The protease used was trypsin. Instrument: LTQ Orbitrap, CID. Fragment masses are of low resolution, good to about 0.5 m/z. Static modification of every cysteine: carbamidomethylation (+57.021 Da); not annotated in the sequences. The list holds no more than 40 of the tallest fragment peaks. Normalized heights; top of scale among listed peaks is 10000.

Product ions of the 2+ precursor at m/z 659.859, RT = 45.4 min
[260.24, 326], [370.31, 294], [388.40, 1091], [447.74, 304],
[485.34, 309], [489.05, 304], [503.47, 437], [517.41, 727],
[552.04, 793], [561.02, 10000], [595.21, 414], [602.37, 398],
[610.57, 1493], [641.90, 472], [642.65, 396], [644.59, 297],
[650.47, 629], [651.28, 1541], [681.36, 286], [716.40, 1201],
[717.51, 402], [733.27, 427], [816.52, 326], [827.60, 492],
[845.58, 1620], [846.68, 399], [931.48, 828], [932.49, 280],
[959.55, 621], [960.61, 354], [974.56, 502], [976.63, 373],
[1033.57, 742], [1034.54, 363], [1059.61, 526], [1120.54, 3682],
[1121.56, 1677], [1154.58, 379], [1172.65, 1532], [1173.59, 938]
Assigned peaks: [(260.24, "y2 +IK"), (388.40, "y3 +K"), (503.47, "y4 +D"), (602.37, "y5 +V"), (716.40, "y6 +N"), (845.58, "y7 +E"), (976.63, "y8 +M"), (489.05, "y8(2+)"), (1033.57, "y9 +G"), (517.41, "y9(2+)"), (1120.54, "y10 +S"), (561.02, "y10(2+)"), (610.57, "y11(2+) +V"), (816.52, "b8"), (931.48, "b9 +D"), (1059.61, "b10 +K"), (1172.65, "b11 +I"), (370.31, "y3-H2O"), (485.34, "y4-H2O"), (827.60, "y7-H2O"), (959.55, "y8-NH3"), (1154.58, "b11-H2O"), (846.68, "y7 iso1"), (932.49, "b9 iso1"), (960.61, "y8-NH3 iso1"), (1034.54, "y9 iso1"), (1121.56, "y10 iso1"), (1173.59, "b11 iso1")]
Peptide call: VVSGMENVDKIK
Certainty: near certain, 99%
Elemental formula: C56H99N15O19S; Calculated mass: 1317.6962 Da; Share of listed intensity explained: 83%; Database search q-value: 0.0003; Neutral mass: 1317.703 Da; Order taken from the database: none